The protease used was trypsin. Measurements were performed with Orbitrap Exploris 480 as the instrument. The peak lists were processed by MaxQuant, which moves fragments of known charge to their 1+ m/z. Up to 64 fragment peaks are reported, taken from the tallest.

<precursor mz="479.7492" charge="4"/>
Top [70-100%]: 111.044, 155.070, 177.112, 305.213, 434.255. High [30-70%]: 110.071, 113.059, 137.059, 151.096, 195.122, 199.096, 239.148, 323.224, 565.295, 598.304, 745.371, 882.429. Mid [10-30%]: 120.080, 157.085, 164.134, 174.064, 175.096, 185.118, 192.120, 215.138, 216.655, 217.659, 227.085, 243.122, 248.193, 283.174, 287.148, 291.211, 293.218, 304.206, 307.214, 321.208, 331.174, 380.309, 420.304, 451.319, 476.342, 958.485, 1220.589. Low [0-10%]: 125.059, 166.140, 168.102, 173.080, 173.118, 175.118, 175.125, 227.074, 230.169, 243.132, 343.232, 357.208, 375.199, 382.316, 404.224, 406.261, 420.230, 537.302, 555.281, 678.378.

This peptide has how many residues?
Length: 14 residues.

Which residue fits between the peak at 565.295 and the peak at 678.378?
Here the gap is 113.083, a match for leucine or isoleucine (L/I) with its residue mass of 113.084.

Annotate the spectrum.
175.12 is y1, 404.22 is y3, 598.30 is y5, 745.37 is y6, 882.43 is y7, 555.28 is y10++, 434.26 is b1, 565.30 is b2, 678.38 is b3, 1220.59 is y11-H2O, 406.26 is a1, 537.30 is a2, 958.49 is parent++, 110.07 is imm H, 120.08 is imm F, 305.21 is tag ion

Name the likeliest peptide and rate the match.
[+304.2071]-EMLEAGVHFGHQTR
Reliability: high

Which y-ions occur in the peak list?
y1, y3, y5, y6, y7 and y10.

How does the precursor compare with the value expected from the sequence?
The m/z calculates to 479.7497, so the error is -0.9 ppm.

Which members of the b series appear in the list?
b1, b2 and b3.

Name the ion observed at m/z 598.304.
That peak, m/z 598.304, is y5: the last 5 residues (GHQTR), charge 1+.